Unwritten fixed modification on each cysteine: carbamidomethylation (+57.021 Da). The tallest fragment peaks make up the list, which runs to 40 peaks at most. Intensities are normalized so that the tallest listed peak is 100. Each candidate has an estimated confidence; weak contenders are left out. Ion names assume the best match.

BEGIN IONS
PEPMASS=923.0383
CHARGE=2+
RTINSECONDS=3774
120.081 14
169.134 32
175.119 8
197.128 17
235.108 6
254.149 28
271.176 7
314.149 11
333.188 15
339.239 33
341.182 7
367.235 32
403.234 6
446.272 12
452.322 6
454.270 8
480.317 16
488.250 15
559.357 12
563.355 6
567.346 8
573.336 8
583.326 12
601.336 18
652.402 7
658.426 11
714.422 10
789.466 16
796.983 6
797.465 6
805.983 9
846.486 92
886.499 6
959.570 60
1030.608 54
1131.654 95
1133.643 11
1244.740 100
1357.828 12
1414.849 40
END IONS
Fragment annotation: 175.119 y(1) +R | 333.188 y(3) +GT | 446.272 y(4) +L | 559.357 y(5) +L | 658.426 y(6) +V | 789.466 y(7) +M | 846.486 y(8) +G | 959.570 y(9) +I | 1030.608 y(10) +A | 1131.654 y(11) +T | 1244.740 y(12) +L | 1357.828 y(13) +I | 1414.849 y(14) +G | 805.983 y(16)++ +PV | 235.108 b(2) +FS | 488.250 b(5) +PVG | 601.336 b(6) +I | 714.422 b(7) +L | 886.499 b(9) +TA | 796.983 y(16)-H2O++ | 314.149 b(3)-H2O | 583.326 b(6)-H2O | 573.336 a(6) | 169.134 int(PV-CO) | 197.128 int(PV) | 254.149 int(PVG) | 341.182 int(SPVG) | 367.235 int(PVGI) | 480.317 int(PVGIL) | 120.081 imm. F
Candidate sequences: {"FSPVGILTAIGMVLLGTR": 0.99}
Modifications: none | Elemental formula: C85H145N21O22S | Calculated mass: 1844.0594 Da | Precursor mass error: +1.4 ppm | Bonds covered: 14 of 17 | Source protein: Serpin B13 (SERPINB13, Q9UIV8) | Protein positions: 29-46 | Taxon: Homo sapiens | Precursor neutral mass: 1844.062 Da | Order not fixed by the main ion series: F1-S2, P3-V4, G16-T17

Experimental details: The biological source of the sample is Homo sapiens. Fragmentation was done with HCD.